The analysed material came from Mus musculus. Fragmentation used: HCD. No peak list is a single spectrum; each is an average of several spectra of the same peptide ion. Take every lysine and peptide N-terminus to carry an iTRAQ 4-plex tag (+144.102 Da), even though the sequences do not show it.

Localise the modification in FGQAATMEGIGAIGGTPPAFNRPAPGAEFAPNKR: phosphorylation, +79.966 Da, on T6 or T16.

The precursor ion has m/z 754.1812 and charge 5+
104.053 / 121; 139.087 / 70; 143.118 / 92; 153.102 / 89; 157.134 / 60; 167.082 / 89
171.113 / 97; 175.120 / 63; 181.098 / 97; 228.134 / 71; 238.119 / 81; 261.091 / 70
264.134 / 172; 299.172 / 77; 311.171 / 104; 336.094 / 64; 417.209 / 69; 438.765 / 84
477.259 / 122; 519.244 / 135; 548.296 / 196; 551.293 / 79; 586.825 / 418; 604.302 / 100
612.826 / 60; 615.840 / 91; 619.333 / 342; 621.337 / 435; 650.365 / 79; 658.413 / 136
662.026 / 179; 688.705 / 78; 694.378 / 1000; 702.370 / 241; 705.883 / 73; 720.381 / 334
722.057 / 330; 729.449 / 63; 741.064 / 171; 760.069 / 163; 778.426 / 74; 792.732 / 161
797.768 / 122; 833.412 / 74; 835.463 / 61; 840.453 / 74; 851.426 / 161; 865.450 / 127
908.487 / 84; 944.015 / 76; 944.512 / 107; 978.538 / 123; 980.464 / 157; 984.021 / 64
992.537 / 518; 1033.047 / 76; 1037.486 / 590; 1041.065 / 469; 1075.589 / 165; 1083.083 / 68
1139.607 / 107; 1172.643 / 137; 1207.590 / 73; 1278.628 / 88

Modification site T16, peptide FGQAATMEGIGAIGGT[+79.9663]PPAFNRPAPGAEFAPNKR. The assignment to T16 agrees with b6 at 720.381, b7 at 851.426 and b9 at 1037.486, while the assignment to T6 does not.

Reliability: 0.99
Fragment assignments: 104.053 (imm. M); 143.118 (internal GI-CO); 171.113 (internal GI); 175.120 (y1); 228.134 (internal GIG); 261.091 (internal ME); 299.172 (internal GIGA); 336.094 (internal GT[+79.9663]P); 438.765 (y6++); 477.259 (b3); 548.296 (b4); 615.840 (y10++); 619.333 (b5); 658.413 (y4); 662.026 (y17+++); 694.378 (y18+++); 702.370 (b6-H2O); 720.381 (b6); 729.449 (y5); 792.732 (y21+++); 833.412 (b7-H2O); 851.426 (b7); 908.487 (y15++); 944.015 (y16++); 944.512 (y16++ M+1); 980.464 (b8); 984.021 (y17-NH3++); 992.537 (y17++); 1037.486 (b9); 1041.065 (y18++); 1139.607 (y21-H3PO4++); 1207.590 (b11); 1278.628 (b12)